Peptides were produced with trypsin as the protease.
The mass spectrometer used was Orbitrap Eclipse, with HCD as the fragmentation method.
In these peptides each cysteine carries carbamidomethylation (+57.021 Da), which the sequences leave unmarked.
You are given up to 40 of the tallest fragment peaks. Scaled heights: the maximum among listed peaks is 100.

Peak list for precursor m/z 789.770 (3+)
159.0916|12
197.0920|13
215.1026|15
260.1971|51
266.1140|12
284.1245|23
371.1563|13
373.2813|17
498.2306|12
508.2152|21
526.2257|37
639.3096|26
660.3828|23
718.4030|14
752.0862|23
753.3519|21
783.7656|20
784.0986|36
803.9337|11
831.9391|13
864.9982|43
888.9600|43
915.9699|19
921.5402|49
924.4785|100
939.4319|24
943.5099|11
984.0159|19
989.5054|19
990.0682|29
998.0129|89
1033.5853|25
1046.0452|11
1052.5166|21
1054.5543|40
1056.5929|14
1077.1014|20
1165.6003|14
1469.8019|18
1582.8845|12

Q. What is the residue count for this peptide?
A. 20 amino acid residues.

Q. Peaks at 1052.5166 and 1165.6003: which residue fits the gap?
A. Gap of 113.0837 observed, consistent with residue mass 113.0841 for leucine or isoleucine (L/I).

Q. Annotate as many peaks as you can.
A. imm(W) 159.0916, b2-H2O 197.0920, b2 215.1026, y2 260.1971, b3-H2O 284.1245, b4-H2O 371.1563, y3 373.2813, a5 498.2306, b5-H2O 508.2152, b5 526.2257, b6 639.3096, y18³⁺ 718.4030, y19³⁺ 752.0862, b7 753.3519, p-H2O³⁺ 783.7656, p-NH3³⁺ 784.0986, b14²⁺ 831.9391, y14²⁺ 864.9982, b15²⁺ 888.9600, b16-NH3²⁺ 915.9699, y15²⁺ 921.5402, b16²⁺ 924.4785, b8 939.4319, b17-NH3²⁺ 989.5054, y16²⁺ 990.0682, b17²⁺ 998.0129, y17²⁺ 1033.5853, b18-NH3²⁺ 1046.0452, b9 1052.5166, b18²⁺ 1054.5543, y18²⁺ 1077.1014, b10 1165.6003

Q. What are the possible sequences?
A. (+42.01)-ATSSHLNWLIIRNNNAFLLK [near certain]